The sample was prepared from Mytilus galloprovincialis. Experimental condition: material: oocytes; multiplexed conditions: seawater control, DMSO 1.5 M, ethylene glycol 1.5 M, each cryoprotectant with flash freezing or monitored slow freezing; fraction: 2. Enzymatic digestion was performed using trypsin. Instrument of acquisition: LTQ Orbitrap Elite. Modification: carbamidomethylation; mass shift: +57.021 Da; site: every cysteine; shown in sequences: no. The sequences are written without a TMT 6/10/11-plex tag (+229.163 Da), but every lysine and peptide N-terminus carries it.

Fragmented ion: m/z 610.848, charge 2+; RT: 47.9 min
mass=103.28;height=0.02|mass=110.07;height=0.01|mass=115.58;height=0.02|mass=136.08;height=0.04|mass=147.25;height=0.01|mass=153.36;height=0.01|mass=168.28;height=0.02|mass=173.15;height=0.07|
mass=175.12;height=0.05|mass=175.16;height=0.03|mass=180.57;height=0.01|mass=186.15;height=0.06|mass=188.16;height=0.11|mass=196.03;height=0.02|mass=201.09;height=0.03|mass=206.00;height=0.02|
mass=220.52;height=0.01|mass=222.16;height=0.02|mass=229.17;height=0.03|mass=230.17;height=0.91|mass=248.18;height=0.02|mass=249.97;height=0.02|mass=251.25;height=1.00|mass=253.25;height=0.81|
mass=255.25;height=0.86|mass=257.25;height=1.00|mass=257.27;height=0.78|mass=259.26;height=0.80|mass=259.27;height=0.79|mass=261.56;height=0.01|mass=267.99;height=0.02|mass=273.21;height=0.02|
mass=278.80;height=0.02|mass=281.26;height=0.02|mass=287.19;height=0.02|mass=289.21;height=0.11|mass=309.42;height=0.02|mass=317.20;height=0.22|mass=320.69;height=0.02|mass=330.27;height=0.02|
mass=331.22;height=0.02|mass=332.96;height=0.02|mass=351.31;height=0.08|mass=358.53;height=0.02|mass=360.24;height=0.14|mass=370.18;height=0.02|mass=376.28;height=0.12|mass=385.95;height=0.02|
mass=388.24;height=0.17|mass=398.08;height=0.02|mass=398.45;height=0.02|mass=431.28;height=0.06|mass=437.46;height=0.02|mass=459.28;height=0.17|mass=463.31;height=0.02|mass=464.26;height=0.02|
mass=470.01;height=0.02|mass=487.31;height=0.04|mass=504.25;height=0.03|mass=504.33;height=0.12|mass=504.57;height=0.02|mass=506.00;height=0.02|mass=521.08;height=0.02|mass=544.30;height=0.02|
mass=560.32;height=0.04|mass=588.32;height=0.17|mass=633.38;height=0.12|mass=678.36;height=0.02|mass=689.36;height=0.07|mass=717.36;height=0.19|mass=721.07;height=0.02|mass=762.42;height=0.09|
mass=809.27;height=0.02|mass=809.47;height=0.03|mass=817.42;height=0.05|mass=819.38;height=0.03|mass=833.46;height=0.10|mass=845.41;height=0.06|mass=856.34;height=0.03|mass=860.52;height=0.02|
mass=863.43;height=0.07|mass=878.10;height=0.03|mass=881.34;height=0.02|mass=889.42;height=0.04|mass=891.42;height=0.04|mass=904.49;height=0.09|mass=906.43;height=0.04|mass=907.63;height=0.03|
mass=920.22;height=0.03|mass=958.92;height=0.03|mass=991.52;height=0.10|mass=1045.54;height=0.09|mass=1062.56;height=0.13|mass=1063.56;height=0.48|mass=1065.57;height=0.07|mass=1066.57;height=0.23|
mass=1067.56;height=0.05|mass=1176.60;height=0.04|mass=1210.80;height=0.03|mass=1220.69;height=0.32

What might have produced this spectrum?
SAAEEQK, almost certain, 99%

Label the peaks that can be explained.
m/z 376.28: y1 +K
m/z 504.33: y2 +Q
m/z 633.38: y3 +E
m/z 762.42: y4 +E
m/z 833.46: y5 +A
m/z 904.49: y6 +A
m/z 317.20: b1 +S
m/z 388.24: b2 +A
m/z 459.28: b3 +A
m/z 588.32: b4 +E
m/z 717.36: b5 +E
m/z 845.41: b6 +Q
m/z 487.31: y2-NH3
m/z 289.21: a1
m/z 360.24: a2
m/z 431.28: a3
m/z 560.32: a4
m/z 817.42: a6
m/z 1220.69: precursor
m/z 230.17: whole tag

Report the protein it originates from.
Microtubule-associated protein Jupiter (MGAL_10B036561, A0A8B6CE16), residues 396 to 402.

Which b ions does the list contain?
b1, b2, b3, b4, b5 and b6.

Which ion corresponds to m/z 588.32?
That's b4 at m/z 588.32, in other words the first 4 residues (SAAE), charge 1+.